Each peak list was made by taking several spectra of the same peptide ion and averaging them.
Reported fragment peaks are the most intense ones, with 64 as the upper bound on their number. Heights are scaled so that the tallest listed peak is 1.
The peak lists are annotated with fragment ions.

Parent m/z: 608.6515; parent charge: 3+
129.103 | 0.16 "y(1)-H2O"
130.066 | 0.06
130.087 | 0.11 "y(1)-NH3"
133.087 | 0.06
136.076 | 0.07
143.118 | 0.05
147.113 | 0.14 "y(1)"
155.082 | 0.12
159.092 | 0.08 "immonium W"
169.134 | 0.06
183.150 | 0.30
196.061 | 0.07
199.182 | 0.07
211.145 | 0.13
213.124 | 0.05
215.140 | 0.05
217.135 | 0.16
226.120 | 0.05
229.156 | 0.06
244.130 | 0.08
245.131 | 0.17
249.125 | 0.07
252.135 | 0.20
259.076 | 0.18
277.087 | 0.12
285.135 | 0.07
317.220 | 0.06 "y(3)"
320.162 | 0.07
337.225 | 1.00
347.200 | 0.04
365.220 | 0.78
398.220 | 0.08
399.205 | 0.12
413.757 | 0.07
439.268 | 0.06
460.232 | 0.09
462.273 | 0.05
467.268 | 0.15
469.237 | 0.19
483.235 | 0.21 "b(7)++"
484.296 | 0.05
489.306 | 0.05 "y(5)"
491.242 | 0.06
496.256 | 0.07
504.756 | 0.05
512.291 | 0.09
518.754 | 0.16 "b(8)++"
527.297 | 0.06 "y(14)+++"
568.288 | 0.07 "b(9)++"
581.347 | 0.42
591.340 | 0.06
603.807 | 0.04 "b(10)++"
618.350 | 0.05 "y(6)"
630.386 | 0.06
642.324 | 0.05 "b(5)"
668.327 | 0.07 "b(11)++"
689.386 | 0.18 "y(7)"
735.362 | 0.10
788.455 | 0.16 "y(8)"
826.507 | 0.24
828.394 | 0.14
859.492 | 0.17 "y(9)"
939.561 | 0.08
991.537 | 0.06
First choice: EDQRLWHAVAEATGLK, probability 99%
Molecular formula: C80H126N24O25 | Calculated monoisotopic mass: 1822.9326 Da | Explained intensity: 22% | Organism: Escherichia coli | Order not fixed by the main ion series: E1-D2, Q3-L5, W6-H7, A12-T13, G14-L15

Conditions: Organism(s): Escherichia coli. Precursors were fragmented using HCD.